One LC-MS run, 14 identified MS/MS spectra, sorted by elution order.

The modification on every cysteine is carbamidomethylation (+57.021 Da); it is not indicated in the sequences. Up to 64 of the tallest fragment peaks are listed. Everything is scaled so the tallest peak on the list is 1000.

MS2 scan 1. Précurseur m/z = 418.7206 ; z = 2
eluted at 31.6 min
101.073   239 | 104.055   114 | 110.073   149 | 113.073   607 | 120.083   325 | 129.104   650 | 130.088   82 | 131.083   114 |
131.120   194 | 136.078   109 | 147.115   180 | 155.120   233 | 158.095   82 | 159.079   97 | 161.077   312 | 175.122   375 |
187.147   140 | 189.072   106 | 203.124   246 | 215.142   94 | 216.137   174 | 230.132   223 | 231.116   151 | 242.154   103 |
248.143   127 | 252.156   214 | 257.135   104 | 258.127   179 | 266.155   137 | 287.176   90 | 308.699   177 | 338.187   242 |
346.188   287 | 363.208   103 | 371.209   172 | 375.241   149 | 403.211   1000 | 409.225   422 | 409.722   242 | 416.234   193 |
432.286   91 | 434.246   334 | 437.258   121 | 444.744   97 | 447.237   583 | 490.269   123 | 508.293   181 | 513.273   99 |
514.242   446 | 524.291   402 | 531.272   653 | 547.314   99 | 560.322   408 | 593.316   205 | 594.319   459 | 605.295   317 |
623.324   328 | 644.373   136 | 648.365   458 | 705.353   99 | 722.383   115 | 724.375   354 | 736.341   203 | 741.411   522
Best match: GMTDTALK, 90%
Chemical formula: C34H61N9O13S | Theoretical neutral mass: 835.4110 Da | Intensity explained: 13% | Cleavages seen: 4 of 7 | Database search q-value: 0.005
Fragment matches: 104.055 Imm-M; 129.104 y1-H2O; 130.088 y1-NH3; 147.115 y1; 161.077 a2; 189.072 b2; 432.286 y4; 547.314 y5; 648.365 y6

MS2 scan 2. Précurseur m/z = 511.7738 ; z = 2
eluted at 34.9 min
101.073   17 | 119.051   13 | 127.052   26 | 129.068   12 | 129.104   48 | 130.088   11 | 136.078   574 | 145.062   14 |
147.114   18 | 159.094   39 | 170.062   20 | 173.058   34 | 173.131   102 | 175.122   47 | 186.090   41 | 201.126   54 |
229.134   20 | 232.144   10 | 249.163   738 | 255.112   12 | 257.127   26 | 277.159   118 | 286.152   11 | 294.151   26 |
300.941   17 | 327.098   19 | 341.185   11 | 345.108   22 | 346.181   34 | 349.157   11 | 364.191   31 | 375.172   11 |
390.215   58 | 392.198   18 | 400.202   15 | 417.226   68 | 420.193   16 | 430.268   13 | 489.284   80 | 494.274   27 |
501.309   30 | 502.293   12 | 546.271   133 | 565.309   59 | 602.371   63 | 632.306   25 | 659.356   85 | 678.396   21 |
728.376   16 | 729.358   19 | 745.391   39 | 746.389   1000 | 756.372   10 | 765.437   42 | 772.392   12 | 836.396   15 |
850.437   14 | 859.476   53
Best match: YISIENQR, 99%
Chemical formula: C44H71N13O15 | Theoretical neutral mass: 1021.5193 Da | Intensity explained: 75% | Cleavages seen: 6 of 7 | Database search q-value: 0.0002 | Protein's organism: Carnobacterium maltaromaticum
Fragment matches: 101.073 Imm-Q; 136.078 Imm-Y; 173.131 internal IS-CO; 175.122 y1; 201.126 internal IS; 249.163 a2; 277.159 b2; 286.152 y2-NH3; 346.181 b3-H2O; 364.191 b3; 400.202 y3-NH3; 417.226 y3; 546.271 y4; 659.356 y5; 728.376 y6-H2O; 729.358 y6-NH3; 746.389 y6; 859.476 y7
Probable second peptide in the scan: AGGAYIVGTGR, 2+, precursor 511.28. Ions: 129.068 b2; 186.090 b3; 232.144 y2; 257.127 b4; 390.215 y4; 420.193 b5; 489.284 y5; 602.371 y6; 765.437 y7

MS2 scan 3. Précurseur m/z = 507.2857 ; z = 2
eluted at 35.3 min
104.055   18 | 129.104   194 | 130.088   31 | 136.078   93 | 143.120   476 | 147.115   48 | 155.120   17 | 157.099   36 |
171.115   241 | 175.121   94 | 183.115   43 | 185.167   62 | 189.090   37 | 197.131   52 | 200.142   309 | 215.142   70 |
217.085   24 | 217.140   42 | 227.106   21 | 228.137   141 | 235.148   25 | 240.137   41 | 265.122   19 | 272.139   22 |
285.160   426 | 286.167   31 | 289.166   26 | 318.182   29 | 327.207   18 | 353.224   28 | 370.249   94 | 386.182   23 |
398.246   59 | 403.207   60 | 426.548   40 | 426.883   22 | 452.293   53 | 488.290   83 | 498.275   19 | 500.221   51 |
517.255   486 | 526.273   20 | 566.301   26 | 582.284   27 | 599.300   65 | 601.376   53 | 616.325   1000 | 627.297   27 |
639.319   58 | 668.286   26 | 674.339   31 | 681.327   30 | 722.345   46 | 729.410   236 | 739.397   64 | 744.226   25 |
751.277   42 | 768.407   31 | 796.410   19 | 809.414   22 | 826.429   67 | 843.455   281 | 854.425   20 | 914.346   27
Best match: GLNIVNNNR, 99%
Chemical formula: C41H72N16O14 | Theoretical neutral mass: 1012.5414 Da | Intensity explained: 70% | Cleavages seen: 7 of 8 | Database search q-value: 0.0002 | Protein's organism: Carnobacterium maltaromaticum
Fragment matches: 143.120 a2; 171.115 b2; 175.121 y1; 200.142 internal LN-CO; 228.137 internal LN; 272.139 y2-NH3; 285.160 b3; 289.166 y2; 327.207 internal NIV; 370.249 a4; 386.182 y3-NH3; 398.246 b4; 403.207 y3; 498.275 p-H2O^2; 517.255 y4; 599.300 y5-NH3; 616.325 y5; 729.410 y6; 826.429 y7-NH3; 843.455 y7

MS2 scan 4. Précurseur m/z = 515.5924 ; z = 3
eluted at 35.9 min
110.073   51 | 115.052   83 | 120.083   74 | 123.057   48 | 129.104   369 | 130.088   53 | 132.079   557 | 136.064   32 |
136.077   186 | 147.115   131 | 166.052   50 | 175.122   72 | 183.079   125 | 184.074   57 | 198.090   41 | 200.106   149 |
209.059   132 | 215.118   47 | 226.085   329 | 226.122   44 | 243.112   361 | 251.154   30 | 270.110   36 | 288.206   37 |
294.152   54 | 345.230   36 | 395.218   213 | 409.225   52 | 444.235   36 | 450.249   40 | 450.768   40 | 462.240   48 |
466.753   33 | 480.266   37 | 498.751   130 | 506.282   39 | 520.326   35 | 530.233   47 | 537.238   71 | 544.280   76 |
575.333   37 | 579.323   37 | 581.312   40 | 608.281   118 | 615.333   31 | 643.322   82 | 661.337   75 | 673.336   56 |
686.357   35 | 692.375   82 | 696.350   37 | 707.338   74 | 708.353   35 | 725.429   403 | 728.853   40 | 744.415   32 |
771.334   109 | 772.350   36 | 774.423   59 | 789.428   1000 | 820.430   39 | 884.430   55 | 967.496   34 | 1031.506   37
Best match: AQADKFLYANEM[Oxidation]K, 99%
Chemical formula: C68H105N17O22S | Theoretical neutral mass: 1543.7341 Da | Intensity explained: 29% | Cleavages seen: 8 of 12 | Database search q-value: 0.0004
Fragment matches: 120.083 Imm-F; 129.104 y1-H2O; 130.088 y1-NH3; 136.077 Imm-Y; 147.115 y1; 183.079 b2-NH3; 200.106 b2; 294.152 y2; 462.240 internal ADKF; 537.238 y4; 544.280 y5-CH4SO; 608.281 y5; 643.322 b6-H2O; 661.337 b6; 673.336 y11^2; 728.853 y12-NH3^2; 774.423 b7; 820.430 y7-CH4SO; 884.430 y7; 967.496 y8-CH4SO; 1031.506 y8

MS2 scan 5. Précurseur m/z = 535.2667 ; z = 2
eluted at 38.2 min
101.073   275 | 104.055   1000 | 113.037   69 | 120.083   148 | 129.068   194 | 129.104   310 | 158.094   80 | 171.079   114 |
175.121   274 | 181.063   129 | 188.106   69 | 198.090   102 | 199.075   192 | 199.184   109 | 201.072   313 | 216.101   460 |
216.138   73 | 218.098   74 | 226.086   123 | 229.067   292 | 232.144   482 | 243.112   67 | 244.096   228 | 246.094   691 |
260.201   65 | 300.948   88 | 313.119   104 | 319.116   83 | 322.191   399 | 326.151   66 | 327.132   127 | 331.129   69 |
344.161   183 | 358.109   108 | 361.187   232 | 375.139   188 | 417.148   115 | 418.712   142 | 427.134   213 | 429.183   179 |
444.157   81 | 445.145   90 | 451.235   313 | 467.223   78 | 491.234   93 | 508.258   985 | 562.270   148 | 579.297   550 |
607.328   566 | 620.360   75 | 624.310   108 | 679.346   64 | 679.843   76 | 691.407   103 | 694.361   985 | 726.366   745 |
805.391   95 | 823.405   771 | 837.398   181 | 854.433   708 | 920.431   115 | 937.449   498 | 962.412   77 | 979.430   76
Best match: TNQFQEFR, 99%
Chemical formula: C47H68N14O15 | Theoretical neutral mass: 1068.4989 Da | Intensity explained: 33% | Cleavages seen: 6 of 7 | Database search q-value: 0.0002 | Protein's organism: Carnobacterium maltaromaticum
Fragment matches: 101.073 Imm-Q; 120.083 Imm-F; 158.094 y1-NH3; 175.121 y1; 188.106 a2; 198.090 b2-H2O; 199.075 b2-NH3; 216.101 b2; 322.191 y2; 326.151 b3-H2O; 327.132 b3-NH3; 344.161 b3; 418.712 y6-H2O^2; 451.235 y3; 491.234 b4; 562.270 y4-NH3; 579.297 y4; 726.366 y5; 837.398 y6-NH3; 854.433 y6
Probable second peptide in the scan: MNESVFEGR, 2+, precursor 534.75. Ions: 232.144 y2; 246.094 b2; 361.187 y3; 375.139 b3; 508.258 y4; 607.328 y5; 694.361 y6; 823.405 y7; 937.449 y8

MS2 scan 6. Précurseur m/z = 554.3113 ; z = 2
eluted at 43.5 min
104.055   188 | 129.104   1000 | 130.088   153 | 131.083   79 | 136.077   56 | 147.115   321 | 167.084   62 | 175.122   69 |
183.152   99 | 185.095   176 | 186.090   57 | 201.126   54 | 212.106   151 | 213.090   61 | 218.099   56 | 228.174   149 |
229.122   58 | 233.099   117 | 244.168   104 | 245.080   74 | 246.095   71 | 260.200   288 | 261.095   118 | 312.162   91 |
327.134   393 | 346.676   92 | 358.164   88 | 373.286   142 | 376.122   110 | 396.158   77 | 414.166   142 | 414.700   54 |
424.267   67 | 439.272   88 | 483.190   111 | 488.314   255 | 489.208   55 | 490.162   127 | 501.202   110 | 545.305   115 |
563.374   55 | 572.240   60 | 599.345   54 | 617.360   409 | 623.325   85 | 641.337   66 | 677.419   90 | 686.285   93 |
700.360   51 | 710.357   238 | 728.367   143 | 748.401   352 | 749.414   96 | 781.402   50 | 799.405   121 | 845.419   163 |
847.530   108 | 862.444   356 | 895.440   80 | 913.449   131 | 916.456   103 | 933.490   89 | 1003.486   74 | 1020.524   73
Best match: EMVANFLKR, 90%
Chemical formula: C49H82N14O13S | Theoretical neutral mass: 1106.5906 Da | Intensity explained: 12% | Cleavages seen: 4 of 8 | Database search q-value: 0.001 | Protein's organism: Carnobacterium maltaromaticum
Fragment matches: 104.055 Imm-M; 175.122 y1; 233.099 a2; 261.095 b2; 424.267 y7^2; 545.305 p-H2O^2; 563.374 y4; 677.419 y5; 847.530 y7; 933.490 b8
Probable second peptide in the scan: KVPNDSSANMEDILK, 3+, precursor 554.29. Ions: 147.115 y1; 228.174 b2; 260.200 y2; 373.286 y3; 439.272 b4; 488.314 y4; 617.360 y5; 641.337 b6; 728.367 b7; 748.401 y6; 799.405 b8; 862.444 y7; 913.449 b9; 1020.524 y9

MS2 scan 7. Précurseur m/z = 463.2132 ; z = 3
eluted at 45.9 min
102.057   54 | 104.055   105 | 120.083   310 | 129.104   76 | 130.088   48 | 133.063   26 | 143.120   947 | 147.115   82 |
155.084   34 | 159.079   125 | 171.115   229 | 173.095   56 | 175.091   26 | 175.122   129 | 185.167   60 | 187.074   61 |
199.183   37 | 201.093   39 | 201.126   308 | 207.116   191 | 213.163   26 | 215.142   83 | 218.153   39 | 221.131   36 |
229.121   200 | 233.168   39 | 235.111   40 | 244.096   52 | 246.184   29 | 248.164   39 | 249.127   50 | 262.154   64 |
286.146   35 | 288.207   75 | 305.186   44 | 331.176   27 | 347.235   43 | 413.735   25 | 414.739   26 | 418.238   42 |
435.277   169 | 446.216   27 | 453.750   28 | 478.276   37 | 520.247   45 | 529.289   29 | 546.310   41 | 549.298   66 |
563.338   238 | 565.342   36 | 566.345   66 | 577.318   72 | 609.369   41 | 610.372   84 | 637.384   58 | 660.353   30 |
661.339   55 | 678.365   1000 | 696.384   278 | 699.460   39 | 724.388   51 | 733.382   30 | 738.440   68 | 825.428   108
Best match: KEDFMGMMAEAK, 90%
Chemical formula: C58H94N14O19S3 | Theoretical neutral mass: 1386.5982 Da | Intensity explained: 14% | Cleavages seen: 3 of 11 | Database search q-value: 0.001 | Protein's organism: Carnobacterium maltaromaticum
Fragment matches: 104.055 Imm-M; 120.083 Imm-F; 130.088 y1-NH3; 147.115 y1; 201.126 y2-NH3; 218.153 y2; 520.247 b4

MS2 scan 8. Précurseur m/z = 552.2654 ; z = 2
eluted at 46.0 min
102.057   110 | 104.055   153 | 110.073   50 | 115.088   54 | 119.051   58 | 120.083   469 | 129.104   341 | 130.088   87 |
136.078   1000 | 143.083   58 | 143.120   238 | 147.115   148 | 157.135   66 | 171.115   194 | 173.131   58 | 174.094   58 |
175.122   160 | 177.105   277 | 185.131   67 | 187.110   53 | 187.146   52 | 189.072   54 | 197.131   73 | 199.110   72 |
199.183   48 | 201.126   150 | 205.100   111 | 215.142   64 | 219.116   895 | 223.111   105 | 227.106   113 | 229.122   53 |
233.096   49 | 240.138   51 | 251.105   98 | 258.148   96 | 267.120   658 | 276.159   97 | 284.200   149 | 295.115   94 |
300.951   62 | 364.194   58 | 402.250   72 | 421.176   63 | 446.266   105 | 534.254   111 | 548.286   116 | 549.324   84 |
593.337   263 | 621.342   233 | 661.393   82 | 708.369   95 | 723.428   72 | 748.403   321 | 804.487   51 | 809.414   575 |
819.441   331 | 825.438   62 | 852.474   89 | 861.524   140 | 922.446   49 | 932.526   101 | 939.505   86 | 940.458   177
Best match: YMTDFGLEK, 99%
Chemical formula: C50H74N10O16S | Theoretical neutral mass: 1102.5005 Da | Intensity explained: 45% | Cleavages seen: 7 of 8 | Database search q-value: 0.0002 | Protein's organism: Carnobacterium maltaromaticum
Fragment matches: 102.057 Imm-E; 104.055 Imm-M; 120.083 Imm-F; 129.104 y1-H2O; 130.088 y1-NH3; 136.078 Imm-Y; 147.115 y1; 258.148 y2-H2O; 267.120 a2; 276.159 y2; 295.115 b2; 421.176 internal TDFG; 446.266 y4; 593.337 y5; 708.369 y6; 809.414 y7; 922.446 y8-H2O; 940.458 y8

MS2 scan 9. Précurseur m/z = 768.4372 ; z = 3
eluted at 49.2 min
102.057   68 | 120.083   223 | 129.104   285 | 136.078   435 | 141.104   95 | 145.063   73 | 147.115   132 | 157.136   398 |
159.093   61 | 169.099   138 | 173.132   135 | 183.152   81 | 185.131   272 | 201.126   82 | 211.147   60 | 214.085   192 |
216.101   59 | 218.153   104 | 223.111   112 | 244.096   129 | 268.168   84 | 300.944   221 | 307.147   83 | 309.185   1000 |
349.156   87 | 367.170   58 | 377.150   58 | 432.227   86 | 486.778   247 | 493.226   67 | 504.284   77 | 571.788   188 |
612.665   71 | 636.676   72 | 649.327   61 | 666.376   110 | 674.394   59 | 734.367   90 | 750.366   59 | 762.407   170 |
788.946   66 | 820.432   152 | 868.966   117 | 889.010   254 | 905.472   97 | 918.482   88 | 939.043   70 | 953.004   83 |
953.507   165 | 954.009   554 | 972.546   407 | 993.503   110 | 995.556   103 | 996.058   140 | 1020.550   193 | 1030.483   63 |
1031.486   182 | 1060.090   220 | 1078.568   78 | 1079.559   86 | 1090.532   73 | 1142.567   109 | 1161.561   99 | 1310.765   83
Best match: ALENVSIHEPKLPIISNTEAK, 99%
Chemical formula: C102H171N27O33 | Theoretical neutral mass: 2302.2533 Da | Intensity explained: 34% | Cleavages seen: 10 of 20 | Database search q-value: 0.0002 | Protein's organism: Carnobacterium maltaromaticum
Fragment matches: 102.057 Imm-E; 129.104 y1-H2O; 147.115 y1; 157.136 a2; 185.131 b2; 201.126 y2-NH3; 218.153 y2; 486.778 y9^2; 649.327 y6; 666.376 b12^2; 762.407 y7; 788.946 y14^2; 889.010 y16^2; 972.546 y9; 993.503 b9; 995.556 y18^2; 996.058 y18^2+i; 1060.090 y19^2; 1310.765 y12

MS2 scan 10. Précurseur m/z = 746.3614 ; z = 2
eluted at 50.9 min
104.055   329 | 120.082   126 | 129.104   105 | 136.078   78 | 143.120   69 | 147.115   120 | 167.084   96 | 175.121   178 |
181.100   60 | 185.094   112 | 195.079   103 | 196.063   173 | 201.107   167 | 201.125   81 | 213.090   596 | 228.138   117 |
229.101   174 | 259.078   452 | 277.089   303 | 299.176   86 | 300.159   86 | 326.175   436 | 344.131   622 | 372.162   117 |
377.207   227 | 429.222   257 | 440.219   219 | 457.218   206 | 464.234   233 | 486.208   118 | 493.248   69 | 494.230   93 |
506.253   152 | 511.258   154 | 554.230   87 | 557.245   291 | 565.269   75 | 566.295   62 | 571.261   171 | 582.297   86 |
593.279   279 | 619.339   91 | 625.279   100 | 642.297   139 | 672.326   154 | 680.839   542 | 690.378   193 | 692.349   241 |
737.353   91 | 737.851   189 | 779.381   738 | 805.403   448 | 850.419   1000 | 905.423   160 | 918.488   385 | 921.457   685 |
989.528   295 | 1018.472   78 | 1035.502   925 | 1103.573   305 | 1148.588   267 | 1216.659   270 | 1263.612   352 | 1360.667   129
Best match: MPDLNAASVESAMR, 99%
Chemical formula: C60H102N18O22S2 | Theoretical neutral mass: 1490.6857 Da | Intensity explained: 66% | Cleavages seen: 11 of 13 | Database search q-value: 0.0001 | Protein's organism: Carnobacterium maltaromaticum
Fragment matches: 104.055 Imm-M; 175.121 y1; 185.094 internal PD-CO; 201.107 a2; 213.090 internal PD; 228.138 internal LN; 229.101 b2; 299.176 internal LNA; 326.175 internal PDL; 344.131 b3; 429.222 a4; 440.219 internal PDLN; 457.218 b4; 464.234 y4; 511.258 internal PDLNA; 554.230 b5-NH3; 571.261 b5; 582.297 internal PDLNAA; 593.279 y5; 625.279 b6-NH3; 642.297 b6; 672.326 y13-NH3^2; 680.839 y13^2; 692.349 y6; 737.353 p-H2O^2; 737.851 p-NH3^2; 779.381 y7; 850.419 y8; 921.457 y9; 1018.472 y10-NH3; 1035.502 y10; 1148.588 y11; 1263.612 y12; 1360.667 y13
Probable second peptide in the scan: EM[Oxidation]LNALDALETEK, 2+, precursor 746.87. Ions: 147.115 y1; 277.089 b2; 377.207 y3; 506.253 y4; 619.339 y5; 690.378 y6; 805.403 y7; 918.488 y8; 989.528 y9; 1103.573 y10; 1216.659 y11

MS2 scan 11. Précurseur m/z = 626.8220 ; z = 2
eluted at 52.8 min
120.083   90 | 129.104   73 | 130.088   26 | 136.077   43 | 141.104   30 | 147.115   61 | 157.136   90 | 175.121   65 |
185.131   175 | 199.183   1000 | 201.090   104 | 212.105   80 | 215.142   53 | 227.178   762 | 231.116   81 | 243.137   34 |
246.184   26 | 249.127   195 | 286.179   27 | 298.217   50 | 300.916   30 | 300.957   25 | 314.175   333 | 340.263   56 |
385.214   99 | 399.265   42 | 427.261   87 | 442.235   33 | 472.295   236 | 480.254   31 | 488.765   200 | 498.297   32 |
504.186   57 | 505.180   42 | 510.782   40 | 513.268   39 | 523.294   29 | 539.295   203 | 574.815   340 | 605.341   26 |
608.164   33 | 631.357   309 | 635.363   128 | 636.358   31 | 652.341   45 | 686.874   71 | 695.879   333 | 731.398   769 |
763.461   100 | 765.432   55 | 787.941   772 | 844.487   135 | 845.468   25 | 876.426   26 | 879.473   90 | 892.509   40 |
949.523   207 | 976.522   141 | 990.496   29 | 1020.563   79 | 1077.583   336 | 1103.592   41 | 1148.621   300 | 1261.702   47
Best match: EFPNLENYVK, 90%
Chemical formula: C58H85N13O18 | Theoretical neutral mass: 1251.6136 Da | Intensity explained: 11% | Cleavages seen: 6 of 9 | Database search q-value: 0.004 | Protein's organism: Carnobacterium maltaromaticum
Fragment matches: 120.083 Imm-F; 129.104 y1-H2O; 130.088 y1-NH3; 136.077 Imm-Y; 147.115 y1; 246.184 y2; 249.127 a2; 480.254 y8-NH3^2; 488.765 y8^2; 523.294 y4; 652.341 y5; 879.473 y7; 976.522 y8

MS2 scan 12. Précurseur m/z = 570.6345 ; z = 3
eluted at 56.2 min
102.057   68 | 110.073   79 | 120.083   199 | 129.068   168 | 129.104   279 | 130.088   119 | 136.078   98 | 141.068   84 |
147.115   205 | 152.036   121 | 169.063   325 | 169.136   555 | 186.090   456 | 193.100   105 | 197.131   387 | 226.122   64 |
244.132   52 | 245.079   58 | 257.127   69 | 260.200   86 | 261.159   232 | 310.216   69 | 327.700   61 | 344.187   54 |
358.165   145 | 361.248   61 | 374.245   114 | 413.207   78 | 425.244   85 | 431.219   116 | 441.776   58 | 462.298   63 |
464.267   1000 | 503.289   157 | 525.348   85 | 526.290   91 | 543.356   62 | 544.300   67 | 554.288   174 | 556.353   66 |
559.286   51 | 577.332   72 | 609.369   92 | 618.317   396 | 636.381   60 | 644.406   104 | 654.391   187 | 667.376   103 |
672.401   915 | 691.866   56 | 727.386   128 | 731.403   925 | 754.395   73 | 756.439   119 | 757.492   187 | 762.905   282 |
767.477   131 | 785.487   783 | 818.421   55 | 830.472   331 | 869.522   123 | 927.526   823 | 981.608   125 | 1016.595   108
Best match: GQAADNHFLFFTTLK, 99%
Chemical formula: C80H116N20O22 | Theoretical neutral mass: 1708.8573 Da | Intensity explained: 24% | Cleavages seen: 12 of 14 | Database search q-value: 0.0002 | Protein's organism: Carnobacterium maltaromaticum
Fragment matches: 110.073 Imm-H; 120.083 Imm-F; 129.104 y1-H2O; 130.088 y1-NH3; 147.115 y1; 169.063 b2-NH3; 186.090 b2; 257.127 b3; 260.200 y2; 361.248 y3; 462.298 y4; 577.332 y9^2; 609.369 y5; 691.866 y11^2; 727.386 y12^2; 754.395 y13-NH3^2; 756.439 y6; 762.905 y13^2; 818.421 y14-NH3^2; 869.522 y7; 1016.595 y8
Probable second peptide in the scan: KLSLTEIPVIDEINK, 3+, precursor 571.34. Ions: 261.159 y2; 374.245 y3; 503.289 y4; 543.356 b5; 618.317 y5; 672.401 b6; 731.403 y6; 785.487 b7; 830.472 y7; 927.526 y8; 981.608 b9

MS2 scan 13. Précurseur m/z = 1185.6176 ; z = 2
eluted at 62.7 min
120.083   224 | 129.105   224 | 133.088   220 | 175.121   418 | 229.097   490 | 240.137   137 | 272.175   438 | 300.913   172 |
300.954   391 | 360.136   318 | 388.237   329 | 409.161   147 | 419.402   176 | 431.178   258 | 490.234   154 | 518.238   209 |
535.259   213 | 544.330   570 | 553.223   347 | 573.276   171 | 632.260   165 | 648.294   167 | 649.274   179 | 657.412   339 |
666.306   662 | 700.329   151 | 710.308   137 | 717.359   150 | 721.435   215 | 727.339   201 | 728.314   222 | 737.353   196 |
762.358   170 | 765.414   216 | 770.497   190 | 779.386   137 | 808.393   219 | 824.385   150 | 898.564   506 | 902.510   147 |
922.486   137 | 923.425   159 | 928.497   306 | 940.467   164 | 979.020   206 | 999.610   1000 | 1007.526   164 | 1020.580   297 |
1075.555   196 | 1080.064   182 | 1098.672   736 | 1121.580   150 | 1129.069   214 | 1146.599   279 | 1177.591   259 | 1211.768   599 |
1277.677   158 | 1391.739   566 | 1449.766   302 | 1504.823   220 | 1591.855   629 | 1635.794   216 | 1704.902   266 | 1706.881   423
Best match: GSLNYMISINEQGELTNFLVK, 90%
Chemical formula: C105H168N26O34S | Theoretical neutral mass: 2369.1937 Da | Intensity explained: 23% | Cleavages seen: 7 of 20 | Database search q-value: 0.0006 | Protein's organism: Carnobacterium maltaromaticum
Fragment matches: 120.083 Imm-F; 129.105 y1-H2O; 240.137 b3-H2O; 535.259 b5; 648.294 b6-H2O; 649.274 b6-NH3; 666.306 b6; 721.435 y6; 762.358 b7-NH3; 779.386 b7; 1020.580 y9; 1391.739 y12; 1504.823 y13; 1591.855 y14

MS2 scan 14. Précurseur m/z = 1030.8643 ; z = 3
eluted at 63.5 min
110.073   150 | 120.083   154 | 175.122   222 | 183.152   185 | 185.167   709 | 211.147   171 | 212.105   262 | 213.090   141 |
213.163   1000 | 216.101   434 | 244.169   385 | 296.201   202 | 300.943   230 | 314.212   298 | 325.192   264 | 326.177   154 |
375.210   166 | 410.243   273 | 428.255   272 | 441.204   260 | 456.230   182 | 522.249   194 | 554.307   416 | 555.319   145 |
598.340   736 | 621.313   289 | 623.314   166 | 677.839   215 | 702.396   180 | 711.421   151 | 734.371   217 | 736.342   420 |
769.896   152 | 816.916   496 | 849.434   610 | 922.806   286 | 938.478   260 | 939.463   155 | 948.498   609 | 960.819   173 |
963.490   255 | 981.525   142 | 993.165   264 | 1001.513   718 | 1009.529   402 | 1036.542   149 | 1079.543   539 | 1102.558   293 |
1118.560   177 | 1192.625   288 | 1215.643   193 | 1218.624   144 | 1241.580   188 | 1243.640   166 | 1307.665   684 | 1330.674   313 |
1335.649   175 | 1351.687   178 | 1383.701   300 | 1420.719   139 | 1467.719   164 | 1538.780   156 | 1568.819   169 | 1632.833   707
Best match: LPNPSM[Oxidation]IDEEVIVVAHDLTPSDTAQLNR, 90%
Chemical formula: C132H216N36O47S | Theoretical neutral mass: 3089.5339 Da | Intensity explained: 29% | Cleavages seen: 12 of 27 | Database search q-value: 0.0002 | Protein's organism: Carnobacterium maltaromaticum
Fragment matches: 110.073 Imm-H; 175.122 y1; 183.152 a2; 211.147 b2; 325.192 b3; 702.396 y6; 734.371 y13^2; 769.896 y14^2; 922.806 y25^3; 938.478 b17^2; 960.819 y26^3; 993.165 y27^3; 1001.513 y9; 1009.529 p-CH4SO^3; 1036.542 b19-H2O^2; 1102.558 y10; 1215.643 y11; 1241.580 b11; 1330.674 y12; 1383.701 y25^2; 1467.719 y13; 1538.780 y14

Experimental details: Sample conditions: material: bacterial cells; medium: meat simulation medium; time: exponential growth phase. Protease for the digest: trypsin. Spectra were recorded on Q Exactive HF-X using HCD fragmentation.